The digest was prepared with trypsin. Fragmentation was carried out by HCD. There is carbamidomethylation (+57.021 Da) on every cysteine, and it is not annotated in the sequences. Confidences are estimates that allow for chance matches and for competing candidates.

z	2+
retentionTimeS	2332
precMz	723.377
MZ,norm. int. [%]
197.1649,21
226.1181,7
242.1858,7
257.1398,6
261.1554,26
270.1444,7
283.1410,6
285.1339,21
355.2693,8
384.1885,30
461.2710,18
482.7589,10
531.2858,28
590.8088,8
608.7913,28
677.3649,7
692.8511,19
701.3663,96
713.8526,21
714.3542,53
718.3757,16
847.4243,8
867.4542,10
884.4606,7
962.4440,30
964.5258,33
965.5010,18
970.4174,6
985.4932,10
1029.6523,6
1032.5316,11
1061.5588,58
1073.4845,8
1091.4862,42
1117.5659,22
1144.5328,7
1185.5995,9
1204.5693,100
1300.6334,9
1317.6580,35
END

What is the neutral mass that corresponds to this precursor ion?
Evaluating 2 × (m/z − 1.00728) gives 1444.739 Da.

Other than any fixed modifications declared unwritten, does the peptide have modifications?
Yes, it carries deamidation on Q6.

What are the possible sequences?
KIIEDQ[Deamidated]QESLNK - good

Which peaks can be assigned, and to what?
  261.1554 y2
  461.2710 y4
  718.3757 y6
  847.4243 y7
  962.4440 y8
  1091.4862 y9
  1204.5693 y10
  1317.6580 y11
  242.1858 b2
  355.2693 b3
  985.4932 b8
  1185.5995 b10
  1073.4845 y9-H2O
  1300.6334 y11-NH3

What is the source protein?
Lupus La protein (SSB, P05455), residues 317 to 328.

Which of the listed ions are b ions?
b2, b3, b8 and b10.

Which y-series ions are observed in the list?
y2, y4, y6, y7, y8, y9, y10 and y11.